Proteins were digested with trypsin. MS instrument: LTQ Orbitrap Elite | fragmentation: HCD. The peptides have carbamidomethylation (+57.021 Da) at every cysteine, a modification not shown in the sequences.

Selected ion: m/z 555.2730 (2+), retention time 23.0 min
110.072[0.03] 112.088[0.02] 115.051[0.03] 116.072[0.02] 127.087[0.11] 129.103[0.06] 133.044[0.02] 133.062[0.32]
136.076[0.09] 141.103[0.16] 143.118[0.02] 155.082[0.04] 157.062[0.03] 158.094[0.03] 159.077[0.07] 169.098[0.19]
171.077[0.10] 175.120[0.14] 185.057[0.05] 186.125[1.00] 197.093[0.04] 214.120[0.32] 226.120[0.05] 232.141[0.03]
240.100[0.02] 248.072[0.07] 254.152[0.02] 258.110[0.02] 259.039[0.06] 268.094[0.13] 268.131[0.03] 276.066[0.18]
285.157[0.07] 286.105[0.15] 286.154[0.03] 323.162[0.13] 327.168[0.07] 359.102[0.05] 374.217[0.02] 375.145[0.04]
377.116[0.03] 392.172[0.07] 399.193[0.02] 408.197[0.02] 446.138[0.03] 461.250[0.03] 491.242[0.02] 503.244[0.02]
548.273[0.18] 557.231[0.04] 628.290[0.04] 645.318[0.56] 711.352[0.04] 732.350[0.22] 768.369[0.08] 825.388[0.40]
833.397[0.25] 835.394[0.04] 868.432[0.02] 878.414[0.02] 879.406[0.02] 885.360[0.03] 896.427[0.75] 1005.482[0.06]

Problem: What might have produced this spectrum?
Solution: NVAGGYSSAQR
Certainty: firm, 99%
Lower-ranked matches: n/a

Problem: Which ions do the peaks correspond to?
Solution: 112.088 [R-NH3 immonium]; 115.051 [int. GG]; 136.076 [Y immonium]; 158.094 [y1-NH3]; 159.077 [int. SA]; 175.120 [y1]; 186.125 [a2]; 197.093 [b2-NH3]; 214.120 [b2]; 268.131 [b3-NH3]; 285.157 [b3]; 286.154 [y2-NH3]; 374.217 [y3]; 461.250 [y4]; 711.352 [y6]; 768.369 [y7]; 825.388 [y8]; 878.414 [y9-H2O]; 879.406 [y9-NH3]; 896.427 [y9]
Looks chimeric with: DCTSPGVCGR/2 at m/z 554.73, with 232.141 [y2]; 276.066 [b2]; 377.116 [b3]; 392.172 [y3]; 491.242 [y4]; 645.318 [y6]; 732.350 [y7]; 833.397 [y8]